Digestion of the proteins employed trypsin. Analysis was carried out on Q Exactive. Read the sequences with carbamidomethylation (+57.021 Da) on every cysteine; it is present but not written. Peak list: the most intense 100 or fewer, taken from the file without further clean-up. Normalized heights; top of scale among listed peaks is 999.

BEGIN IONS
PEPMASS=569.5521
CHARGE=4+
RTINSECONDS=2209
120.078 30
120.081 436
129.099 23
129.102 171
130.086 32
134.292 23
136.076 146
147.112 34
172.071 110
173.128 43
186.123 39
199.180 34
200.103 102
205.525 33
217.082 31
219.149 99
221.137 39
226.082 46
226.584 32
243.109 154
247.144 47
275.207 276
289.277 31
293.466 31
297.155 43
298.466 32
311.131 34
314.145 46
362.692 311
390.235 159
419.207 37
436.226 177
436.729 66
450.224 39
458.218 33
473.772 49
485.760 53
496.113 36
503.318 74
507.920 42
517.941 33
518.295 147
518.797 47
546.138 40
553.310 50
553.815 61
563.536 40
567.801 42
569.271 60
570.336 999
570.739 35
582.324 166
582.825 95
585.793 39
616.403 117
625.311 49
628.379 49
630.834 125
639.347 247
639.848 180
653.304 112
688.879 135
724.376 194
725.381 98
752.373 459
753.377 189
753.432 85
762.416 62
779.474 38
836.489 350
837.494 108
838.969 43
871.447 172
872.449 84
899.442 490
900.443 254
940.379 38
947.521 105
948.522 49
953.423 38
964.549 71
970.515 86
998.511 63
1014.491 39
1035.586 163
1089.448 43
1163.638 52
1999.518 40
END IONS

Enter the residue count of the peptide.
20 residues long.

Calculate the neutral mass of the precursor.
The value is 2274.179 Da, the product of (m/z − 1.00728) and 4.

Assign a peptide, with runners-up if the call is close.
FYREGVFVNGAAQGYLIDKK
Assignment confidence: confident, 99%

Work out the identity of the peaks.
120.081 imm(F), 129.102 y1-H2O, 130.086 y1-NH3, 136.076 imm(Y), 147.112 y1, 172.071 NG internal, 200.103 AQ internal, 219.149 VF-CO internal, 243.109 NGA internal, 247.144 VF internal, 275.207 y2, 314.145 NGAA internal, 390.235 y3, 450.224 b7^2, 473.772 y8-H2O^2, 503.318 y4, 518.295 y9^2, 518.797 y9^2 M+1, 553.815 y10^2, 582.324 y11^2, 582.825 y11^2 M+1, 616.403 y5, 625.311 a5, 630.834 y12-NH3^2, 639.347 y12^2, 639.848 y12^2 M+1, 653.304 b5, 688.879 y13^2, 724.376 a6, 725.381 a6 M+1, 752.373 b6, 753.377 b6 M+1, 762.416 y14^2, 779.474 y6, 836.489 y7, 837.494 y7 M+1, 871.447 a7, 872.449 a7 M+1, 899.442 b7, 900.443 b7 M+1, 947.521 y8-NH3, 948.522 y8-NH3 M+1, 964.549 y8, 970.515 a8, 998.511 b8, 1035.586 y9, 1163.638 y11

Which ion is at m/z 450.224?
m/z 450.224: b7^2, the first 7 residues (FYREGVF), charge 2+.

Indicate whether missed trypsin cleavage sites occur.
Yes, 2; the enzyme did not cut after R3 and K19.